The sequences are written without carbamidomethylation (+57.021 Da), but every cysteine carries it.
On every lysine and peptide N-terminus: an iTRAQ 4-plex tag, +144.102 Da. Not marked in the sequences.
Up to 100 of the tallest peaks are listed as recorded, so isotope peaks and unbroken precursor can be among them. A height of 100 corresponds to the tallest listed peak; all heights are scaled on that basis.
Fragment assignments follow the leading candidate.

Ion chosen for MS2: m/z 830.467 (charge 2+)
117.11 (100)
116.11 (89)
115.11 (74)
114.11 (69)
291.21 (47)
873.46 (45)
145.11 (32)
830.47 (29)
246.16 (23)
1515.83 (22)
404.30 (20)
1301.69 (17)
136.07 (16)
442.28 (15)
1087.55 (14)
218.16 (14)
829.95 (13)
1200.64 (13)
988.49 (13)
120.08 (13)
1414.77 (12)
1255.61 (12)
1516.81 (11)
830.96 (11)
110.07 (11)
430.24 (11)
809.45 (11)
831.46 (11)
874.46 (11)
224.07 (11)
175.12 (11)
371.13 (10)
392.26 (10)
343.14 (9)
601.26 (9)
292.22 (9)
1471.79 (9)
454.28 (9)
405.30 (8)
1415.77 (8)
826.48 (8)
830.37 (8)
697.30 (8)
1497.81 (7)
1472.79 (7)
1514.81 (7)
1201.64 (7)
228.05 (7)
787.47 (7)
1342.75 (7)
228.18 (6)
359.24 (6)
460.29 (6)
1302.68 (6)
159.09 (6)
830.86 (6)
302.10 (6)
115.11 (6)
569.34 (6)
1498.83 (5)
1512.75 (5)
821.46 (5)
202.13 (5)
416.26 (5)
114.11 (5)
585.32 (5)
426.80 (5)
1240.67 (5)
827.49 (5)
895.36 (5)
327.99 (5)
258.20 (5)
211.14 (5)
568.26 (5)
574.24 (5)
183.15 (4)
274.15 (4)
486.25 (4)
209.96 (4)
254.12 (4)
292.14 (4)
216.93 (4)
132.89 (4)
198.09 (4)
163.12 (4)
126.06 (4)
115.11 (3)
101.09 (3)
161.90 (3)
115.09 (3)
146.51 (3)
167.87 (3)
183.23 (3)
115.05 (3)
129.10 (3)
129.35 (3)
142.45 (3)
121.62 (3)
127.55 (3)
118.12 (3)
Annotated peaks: y1 +K at 291.21; y2 +T at 392.26; y8 at 988.49; y9 +V at 1087.55; y10 +I at 1200.64; y11 +T at 1301.69; y12 +L at 1414.77; b1 +T at 246.16; b2 +L at 359.24; b3 +T at 460.29; b6 +IVD(+21.98) at 809.45; b3-H2O at 442.28; a1 at 218.16; prec-H2O 2+ at 821.46; prec 2+ at 830.47; tag ion at 145.11; reporter at 114.11; reporter at 114.11; reporter at 115.11; reporter at 115.11; reporter at 115.11; reporter at 116.11; reporter at 117.11; reporter isotope at 118.12; y1 isotope at 292.22; prec 2+ isotope at 830.96; y10 isotope at 1201.64; y11 isotope at 1302.68; y12 isotope at 1415.77
Potential peptides: {"TLTIVDTGIGMTK plus a sodium ion in place of a proton (+21.982 Da), site not determined": "45%", "TLTLVDTGIGMTK + a sodium ion in place of a proton (+21.982 Da) (site open)": "45%"}
These differ only by I and L, which have the same mass.
Observed mass: 1658.919 Da

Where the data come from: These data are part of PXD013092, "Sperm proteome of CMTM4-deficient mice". The analysed material came from Mus musculus. The sample was digested using trypsin. Mass spectrometer used: Q Exactive.